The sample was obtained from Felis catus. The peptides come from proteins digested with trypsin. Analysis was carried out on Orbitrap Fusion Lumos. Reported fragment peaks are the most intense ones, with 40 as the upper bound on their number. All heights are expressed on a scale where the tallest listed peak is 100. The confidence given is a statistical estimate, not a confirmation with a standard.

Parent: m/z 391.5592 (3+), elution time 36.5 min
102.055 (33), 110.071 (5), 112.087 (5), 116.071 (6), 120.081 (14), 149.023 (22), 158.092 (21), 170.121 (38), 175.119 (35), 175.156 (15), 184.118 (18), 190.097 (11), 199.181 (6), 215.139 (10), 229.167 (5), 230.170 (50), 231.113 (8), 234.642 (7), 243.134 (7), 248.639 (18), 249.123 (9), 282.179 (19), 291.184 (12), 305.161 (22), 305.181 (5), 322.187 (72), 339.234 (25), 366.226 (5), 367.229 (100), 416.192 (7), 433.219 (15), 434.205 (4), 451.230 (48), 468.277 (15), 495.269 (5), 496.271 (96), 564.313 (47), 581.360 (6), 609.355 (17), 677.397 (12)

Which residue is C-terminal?
It is arginine (R).

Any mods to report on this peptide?
Yes, the following: a TMT 6/10/11-plex tag on the N-terminus.

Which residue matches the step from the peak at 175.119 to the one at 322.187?
With a residue mass of 147.068, phenylalanine (F) matches the gap of 147.068.

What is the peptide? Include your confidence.
(+229.16)-HELIEFR
P(correct): 0.99
Alternatives: none in contention

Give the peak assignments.
102.055: imm(E), 110.071: imm(H), 112.087: imm(R-NH3), 120.081: imm(F), 158.092: y1-NH3, 175.119: y1, 184.118: b1++, 215.139: EL-CO internal, 230.170: whole tag, 243.134: EL internal, 248.639: b2++, 305.161: y2-NH3, 305.181: b3++, 322.187: y2, 339.234: a1, 367.229: b1, 433.219: y3-H2O, 434.205: y3-NH3, 451.230: y3, 468.277: a2, 496.271: b2, 564.313: y4, 581.360: a3, 609.355: b3, 677.397: y5

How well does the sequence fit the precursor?
The theoretical m/z is 391.5590, which gives an error of +0.4 ppm.